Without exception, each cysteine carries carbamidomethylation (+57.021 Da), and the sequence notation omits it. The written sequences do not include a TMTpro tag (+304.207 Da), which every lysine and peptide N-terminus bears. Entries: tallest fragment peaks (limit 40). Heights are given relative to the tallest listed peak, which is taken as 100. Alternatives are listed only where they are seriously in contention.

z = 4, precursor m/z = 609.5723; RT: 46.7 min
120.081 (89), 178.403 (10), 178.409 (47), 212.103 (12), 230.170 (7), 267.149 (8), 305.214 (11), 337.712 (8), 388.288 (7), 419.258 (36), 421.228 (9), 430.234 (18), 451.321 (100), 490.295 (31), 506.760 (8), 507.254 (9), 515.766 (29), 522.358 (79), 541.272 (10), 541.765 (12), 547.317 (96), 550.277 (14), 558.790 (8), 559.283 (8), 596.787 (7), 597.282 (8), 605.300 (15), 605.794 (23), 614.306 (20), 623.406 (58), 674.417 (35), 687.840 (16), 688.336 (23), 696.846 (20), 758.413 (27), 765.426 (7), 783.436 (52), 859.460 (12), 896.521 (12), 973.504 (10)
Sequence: NAGPNTNGSQFFICTAK
Confidence in the match: 99%
Molecular formula: C94[13C]14H169N25[15N]4O32S
Calculated monoisotopic mass: 2434.2560 Da
Precursor mass error: +1.7 ppm
Bond coverage: 11 of 16
Order not fixed by the main ion series: P4-N5, G8-F12
Ion assignments: [(451.32, "y1 +K"), (522.36, "y2 +A"), (623.41, "y3 +T"), (783.44, "y4 +C"), (896.52, "y5 +I"), (419.26, "b1 +N"), (490.30, "b2 +A"), (547.32, "b3 +G"), (758.41, "b5 +PN"), (859.46, "b6 +T"), (973.50, "b7 +N"), (765.43, "y4-18"), (212.10, "internal-PN"), (120.08, "immonium F"), (305.21, "tag ion")]

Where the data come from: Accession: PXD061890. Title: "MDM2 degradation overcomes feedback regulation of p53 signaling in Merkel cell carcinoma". Sample origin: Homo sapiens. Enzyme used for proteolysis: trypsin. Note that the data were acquired on Orbitrap Fusion Lumos with HCD fragmentation.